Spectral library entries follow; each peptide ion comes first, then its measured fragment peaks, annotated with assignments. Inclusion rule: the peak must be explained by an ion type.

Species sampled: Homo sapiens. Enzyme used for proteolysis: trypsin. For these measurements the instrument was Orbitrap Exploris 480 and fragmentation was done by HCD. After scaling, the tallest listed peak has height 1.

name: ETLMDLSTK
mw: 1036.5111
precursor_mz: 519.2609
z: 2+
mz_array: [129.102, 130.086, 147.112, 173.128, 187.143, 201.123, 203.102, 213.086, 215.140, 217.136, 229.117, 230.149, 231.097, 245.131, 247.074, 248.160, 298.138, 316.151, 317.182, 326.170, 335.192, 360.158, 430.267, 447.189, 448.275, 563.302, 676.334, 694.342, 807.426, 908.480]
intensity_array: [0.50, 0.19, 0.37, 0.09, 0.19, 0.10, 0.25, 0.27, 0.07, 0.15, 0.09, 0.07, 0.14, 0.05, 0.10, 0.33, 0.05, 0.05, 0.04, 0.18, 0.50, 0.21, 0.05, 0.05, 0.43, 0.83, 0.07, 1.00, 0.37, 0.05]
annotation: ["y1-18", "y1-17", "y1", "LS-28 internal", "TL-28 internal", "LS internal", "a2", "b2-18", "TL internal", "LM-28 internal", "DL internal", "y2-18", "b2", "LM internal", "MD internal", "y2", "DLS-18 internal", "DLS internal", "y3-18", "b3-18", "y3", "LMD internal", "y4-18", "MDLS internal", "y4", "y5", "y6-18", "y6", "y7", "y8"]
Probability correct: 99%

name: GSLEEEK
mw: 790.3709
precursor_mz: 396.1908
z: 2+
mz_array: [117.065, 127.050, 129.102, 130.086, 145.060, 147.112, 173.127, 183.112, 201.122, 215.138, 231.097, 240.133, 241.081, 243.133, 258.142, 259.091, 276.154, 324.163, 372.175, 387.183, 405.195, 516.227, 534.237, 647.321]
intensity_array: [0.38, 0.07, 1.00, 0.29, 0.30, 0.54, 0.47, 0.05, 0.10, 0.14, 0.07, 0.24, 0.13, 0.17, 0.31, 0.12, 0.35, 0.06, 0.07, 0.49, 0.22, 0.47, 0.70, 0.46]
annotation: ["a2", "b2-18", "y1-18", "y1-17", "b2", "y1", "SL-28 internal", "SL-18 internal", "SL internal", "LE-28 internal", "EE-28 internal", "b3-18", "EE-18 internal", "LE internal", "b3", "EE internal", "y2", "y5^2", "LEE internal", "b4", "y3", "b5", "y4", "y5"]
Probability correct: 99%

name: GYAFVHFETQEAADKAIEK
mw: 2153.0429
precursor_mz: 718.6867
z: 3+
mz_array: [110.071, 120.080, 129.102, 130.086, 136.075, 147.112, 193.096, 212.102, 221.091, 230.112, 237.134, 258.143, 276.156, 285.133, 292.128, 384.203, 389.241, 423.239, 460.277, 588.370, 602.307, 675.318, 703.395, 774.435, 808.897, 845.471, 858.430, 951.435, 967.485, 967.983, 974.514, 1052.497, 1332.666, 1479.715]
intensity_array: [0.19, 0.13, 0.35, 0.16, 0.45, 0.26, 1.00, 0.09, 0.52, 0.08, 0.09, 0.13, 0.11, 0.11, 0.34, 0.10, 0.08, 0.10, 0.13, 0.15, 0.08, 0.08, 0.13, 0.24, 0.23, 0.26, 0.09, 0.12, 0.10, 0.13, 0.16, 0.13, 0.08, 0.08]
annotation: ["H immonium", "F immonium", "y1-18", "y1-17", "Y immonium", "y1", "a2", "TQ-18 internal", "b2", "TQ internal", "VH internal", "y2-18", "y2", "HF internal", "b3", "FVH internal", "y3", "y8^2", "y4", "y5", "y11^2", "b6", "y6", "y7", "y14^2", "y8", "y15^2", "b8", "y17^2", "y17^2 isotope", "y9", "b9", "y12", "y13"]
Probability correct: 99%

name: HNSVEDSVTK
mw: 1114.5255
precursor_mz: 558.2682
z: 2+
mz_array: [110.071, 129.102, 130.086, 147.112, 159.111, 187.106, 202.082, 224.114, 230.149, 235.082, 248.159, 252.108, 339.140, 347.229, 434.259, 438.206, 549.758, 567.250, 678.329, 682.277, 751.297, 769.307, 777.397, 840.387, 850.370, 864.427, 868.378, 961.447, 978.470]
intensity_array: [1.00, 0.28, 0.13, 0.21, 0.02, 0.02, 0.03, 0.03, 0.07, 0.09, 0.25, 0.28, 0.04, 0.03, 0.09, 0.04, 0.07, 0.05, 0.04, 0.10, 0.10, 0.12, 0.03, 0.04, 0.07, 0.15, 0.05, 0.04, 0.20]
annotation: ["H immonium", "y1-18", "y1-17", "y1", "SV-28 internal", "SV internal", "NS internal", "a2", "y2-18", "b2-17", "y2", "b2", "b3", "y3", "y4", "b4", "precursor-17^2", "b5", "y6", "b6", "b7-18", "b7", "y7", "a8", "b8-18", "y8", "b8", "y9-17", "y9"]
Probability correct: 99%